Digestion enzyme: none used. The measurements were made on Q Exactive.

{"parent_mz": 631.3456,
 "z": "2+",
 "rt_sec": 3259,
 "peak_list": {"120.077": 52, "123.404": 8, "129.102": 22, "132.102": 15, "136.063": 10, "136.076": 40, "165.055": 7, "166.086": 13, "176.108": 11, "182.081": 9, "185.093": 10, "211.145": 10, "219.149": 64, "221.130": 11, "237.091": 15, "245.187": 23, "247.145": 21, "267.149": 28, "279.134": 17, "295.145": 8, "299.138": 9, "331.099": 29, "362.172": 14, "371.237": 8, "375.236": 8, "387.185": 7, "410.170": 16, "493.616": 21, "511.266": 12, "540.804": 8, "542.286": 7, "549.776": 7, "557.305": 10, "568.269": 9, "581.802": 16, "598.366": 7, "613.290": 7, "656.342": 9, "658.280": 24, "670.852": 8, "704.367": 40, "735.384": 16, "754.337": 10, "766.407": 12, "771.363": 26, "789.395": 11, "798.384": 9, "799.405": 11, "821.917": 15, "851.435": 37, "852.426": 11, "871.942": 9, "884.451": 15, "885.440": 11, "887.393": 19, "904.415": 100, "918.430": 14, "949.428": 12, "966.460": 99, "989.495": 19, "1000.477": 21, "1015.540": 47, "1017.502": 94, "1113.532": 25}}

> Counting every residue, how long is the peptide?
The peptide is 11 residues long.

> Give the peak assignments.
904.415 [b8], 1017.502 [b9], 219.149 [a2], 1015.540 [y9], 245.187 [y2], 1000.477 [b9-NH3], 247.145 [b2], 887.393 [b8-NH3], 132.102 [y1], 362.172 [b3], 789.395 [b7]

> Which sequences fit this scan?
{"VFDANNKDILL": "confident"}

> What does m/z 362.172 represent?
The peak at m/z 362.172 comes from b3, that is, the first 3 residues (VFD), charge 1+.